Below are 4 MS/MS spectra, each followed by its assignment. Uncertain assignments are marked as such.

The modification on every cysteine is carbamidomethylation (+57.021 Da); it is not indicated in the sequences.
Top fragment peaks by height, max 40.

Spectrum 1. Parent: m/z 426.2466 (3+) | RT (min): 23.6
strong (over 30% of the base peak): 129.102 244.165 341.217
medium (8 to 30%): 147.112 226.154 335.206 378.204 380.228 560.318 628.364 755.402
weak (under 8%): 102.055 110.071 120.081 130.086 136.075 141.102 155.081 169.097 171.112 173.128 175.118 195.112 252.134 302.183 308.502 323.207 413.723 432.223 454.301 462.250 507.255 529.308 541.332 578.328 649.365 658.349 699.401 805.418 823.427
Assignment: KPPGPTASSLPPK - near certain, 99%
Modifications: none
Calculated monoisotopic mass: 1275.7187 Da
From protein: Envoplakin-like (LOC115575925, A0A671U1Y1)
Interpreted peaks: 341.217 = y3; 129.102 = y1-H2O; 244.165 = y2; 380.228 = b4; 147.112 = y1; 628.364 = y6; 226.154 = b2; 560.318 = b6-H2O; 454.301 = y4; 130.086 = y1-NH3; 578.328 = b6; 649.365 = b7; 541.332 = y5; 699.401 = y7; 805.418 = b9-H2O; 171.112 = y3++; 323.207 = b3; 252.134 = int. PPG; 195.112 = int. PP; 155.081 = int. PG; 823.427 = b9

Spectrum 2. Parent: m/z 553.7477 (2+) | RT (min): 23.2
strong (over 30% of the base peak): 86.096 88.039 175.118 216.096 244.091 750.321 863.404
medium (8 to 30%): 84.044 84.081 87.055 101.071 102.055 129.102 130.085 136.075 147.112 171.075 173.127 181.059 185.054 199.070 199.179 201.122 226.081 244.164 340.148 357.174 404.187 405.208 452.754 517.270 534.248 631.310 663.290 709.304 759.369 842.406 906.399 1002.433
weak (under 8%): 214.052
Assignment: NELSEETER - very likely, 90%
Modifications: none
Calculated monoisotopic mass: 1105.4887 Da
From protein: Envoplakin-like (LOC115575925, A0A671U1Y1)
Interpreted peaks: 750.321 = y6; 86.096 = imm(L/I); 244.091 = b2; 863.404 = y7; 216.096 = a2; 175.118 = y1; 226.081 = b2-H2O; 102.055 = imm(E); 663.290 = y5; 87.055 = a1; 534.248 = y4; 357.174 = b3; 405.208 = y3; 84.044 = imm(E-H2O); 340.148 = b3-NH3
Likely interfering peptide: VTM[+15.9949]QNLNDR [z=2] - 201.122 = b2; 404.187 = y3; 517.270 = y4; 631.310 = y5; 759.369 = y6; 906.399 = y7

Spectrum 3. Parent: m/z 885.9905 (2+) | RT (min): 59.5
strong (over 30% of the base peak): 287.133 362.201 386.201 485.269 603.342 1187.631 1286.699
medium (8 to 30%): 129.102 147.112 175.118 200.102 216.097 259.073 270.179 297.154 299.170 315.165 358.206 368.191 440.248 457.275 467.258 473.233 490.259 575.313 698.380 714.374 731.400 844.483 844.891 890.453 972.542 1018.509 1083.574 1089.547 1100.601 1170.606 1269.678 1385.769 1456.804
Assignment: VSQAVVSQQLQLQSQK - near certain, 99%
Modifications: none
Calculated monoisotopic mass: 1769.9636 Da
From protein: Envoplakin-like (LOC115575925, A0A671U1Y1)
Interpreted peaks: 1187.631 = y10; 386.201 = b4; 1286.699 = y11; 485.269 = b5; 362.201 = y3; 287.133 = int. SQA; 603.342 = y5; 844.483 = y7; 731.400 = y6; 490.259 = y4; 1385.769 = y12; 216.097 = int. SQ; 297.154 = b3-H2O; 315.165 = b3; 972.542 = y8; 1100.601 = y9; 467.258 = b5-H2O; 457.275 = a5; 1456.804 = y13; 299.170 = int. QAV; 368.191 = b4-H2O; 270.179 = int. AVV; 200.102 = int. QA; 1170.606 = y10-NH3; 473.233 = y4-NH3; 1269.678 = y11-NH3; 358.206 = a4; 147.112 = y1; 1083.574 = y9-NH3; 129.102 = y1-H2O; 714.374 = y6-NH3

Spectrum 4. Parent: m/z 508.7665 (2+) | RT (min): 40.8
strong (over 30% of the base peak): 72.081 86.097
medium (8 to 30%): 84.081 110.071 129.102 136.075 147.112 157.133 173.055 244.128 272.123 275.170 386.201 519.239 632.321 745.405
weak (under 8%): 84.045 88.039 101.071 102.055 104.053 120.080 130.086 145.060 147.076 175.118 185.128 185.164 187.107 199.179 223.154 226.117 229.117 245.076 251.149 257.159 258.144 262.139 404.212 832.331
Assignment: DGVILDEQK - toss-up, 50% / DGVIIDEQK - toss-up, 50%
These differ only by I and L, which have the same mass.
Interpreted peaks under the best match: 72.081 = imm(V); 86.097 = imm(L/I); 272.123 = b3; 632.321 = y5; 745.405 = y6; 244.128 = a3; 129.102 = y1-H2O; 519.239 = y4; 173.055 = b2; 147.112 = y1; 84.081 = imm(K-NH3); 275.170 = y2; 386.201 = y3-H2O; 258.144 = y2-NH3; 84.045 = imm(E-H2O); 245.076 = int. DE; 102.055 = imm(E); 130.086 = y1-NH3; 88.039 = a1; 101.071 = imm(Q); 257.159 = y2-H2O; 145.060 = a2; 229.117 = int. LD; 404.212 = y3

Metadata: The sample was sourced from Sparus aurata. Protein digestion was performed with trypsin. Spectrometer: Q Exactive.